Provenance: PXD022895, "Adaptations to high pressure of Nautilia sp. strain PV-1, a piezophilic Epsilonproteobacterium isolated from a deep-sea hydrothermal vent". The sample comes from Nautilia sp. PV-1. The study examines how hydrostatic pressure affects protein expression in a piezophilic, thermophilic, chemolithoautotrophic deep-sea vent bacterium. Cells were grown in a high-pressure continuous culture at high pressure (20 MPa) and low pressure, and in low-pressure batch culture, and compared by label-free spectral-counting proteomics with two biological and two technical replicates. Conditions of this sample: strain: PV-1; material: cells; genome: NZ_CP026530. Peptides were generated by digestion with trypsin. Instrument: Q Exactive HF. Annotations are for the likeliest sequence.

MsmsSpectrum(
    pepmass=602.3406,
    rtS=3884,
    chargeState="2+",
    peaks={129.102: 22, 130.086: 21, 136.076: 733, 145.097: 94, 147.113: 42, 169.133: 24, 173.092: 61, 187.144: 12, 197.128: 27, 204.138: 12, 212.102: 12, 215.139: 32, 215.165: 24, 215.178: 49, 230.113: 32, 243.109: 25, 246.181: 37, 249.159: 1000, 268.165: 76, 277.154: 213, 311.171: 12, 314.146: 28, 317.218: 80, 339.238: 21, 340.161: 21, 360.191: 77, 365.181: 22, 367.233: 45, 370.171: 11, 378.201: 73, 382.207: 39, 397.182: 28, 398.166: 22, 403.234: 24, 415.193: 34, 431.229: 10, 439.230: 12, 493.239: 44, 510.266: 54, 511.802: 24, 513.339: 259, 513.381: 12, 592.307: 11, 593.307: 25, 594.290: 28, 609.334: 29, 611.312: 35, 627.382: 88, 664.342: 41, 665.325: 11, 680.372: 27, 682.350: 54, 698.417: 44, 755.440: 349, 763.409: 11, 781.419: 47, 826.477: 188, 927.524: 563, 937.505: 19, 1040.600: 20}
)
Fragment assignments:
y(1): 147.11
y(2): 246.18
y(3): 317.22
y(5): 513.34
y(6): 627.38
y(7): 698.42
y(8): 755.44
y(9): 826.48
y(10): 927.52
y(11): 1040.60
b(2): 277.15
b(3): 378.20
y(1)-H2O: 129.10
y(1)-NH3: 130.09
y(11)-H2O(2+): 511.80
b(3)-H2O: 360.19
b(4)-H2O: 431.23
a(2): 249.16
TA-CO internal: 145.10
PV-CO internal: 169.13
TA internal: 173.09
IT-CO internal: 187.14
PV internal: 197.13
NP internal: 212.10
IT internal: 215.14
TAG internal: 230.11
GAN internal: 243.11
PVA internal: 268.17
NPV internal: 311.17
AGAN internal: 314.15
GANP internal: 340.16
PVAV internal: 367.23
ANPV internal: 382.21
imm. Y: 136.08
Assignment: YITAGANPVAVK
Estimated probability: 0.99
Molecular formula: C55H90N14O16
Intensity explained: 86%
Bond coverage: 10 of 11
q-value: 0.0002
Protein match: Chaperonin GroEL (groEL, B9L698)
Observed mass: 1202.667 Da